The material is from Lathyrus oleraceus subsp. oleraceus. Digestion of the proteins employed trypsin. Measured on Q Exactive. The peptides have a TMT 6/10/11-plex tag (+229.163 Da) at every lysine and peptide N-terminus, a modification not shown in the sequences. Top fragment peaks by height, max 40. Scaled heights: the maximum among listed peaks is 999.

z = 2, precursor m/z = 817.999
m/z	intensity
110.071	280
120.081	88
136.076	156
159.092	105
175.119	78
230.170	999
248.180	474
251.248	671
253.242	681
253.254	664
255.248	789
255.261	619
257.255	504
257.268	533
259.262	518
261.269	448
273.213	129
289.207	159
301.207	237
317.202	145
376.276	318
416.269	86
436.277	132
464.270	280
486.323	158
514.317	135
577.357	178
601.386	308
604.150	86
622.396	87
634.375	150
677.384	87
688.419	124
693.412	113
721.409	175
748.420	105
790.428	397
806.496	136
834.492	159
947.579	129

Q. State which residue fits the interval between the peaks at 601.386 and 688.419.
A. It works out to 87.033, which fits serine (S) (residue mass 87.032).

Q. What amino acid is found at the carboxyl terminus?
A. The residue is lysine (K).

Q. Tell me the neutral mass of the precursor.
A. In daltons, 1633.983, from (m/z − 1.00728) × 2.

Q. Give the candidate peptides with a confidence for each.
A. AYLGSLLSPQK, probability 0.99

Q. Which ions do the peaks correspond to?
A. 136.076 (immonium Y), 230.170 (cleaved tag), 273.213 (a1), 301.207 (b1), 376.276 (y1), 436.277 (a2), 464.270 (b2), 486.323 (y2-H2O), 577.357 (b3), 601.386 (y3), 634.375 (b4), 688.419 (y4), 693.412 (a5), 721.409 (b5), 806.496 (a6), 834.492 (b6), 947.579 (b7)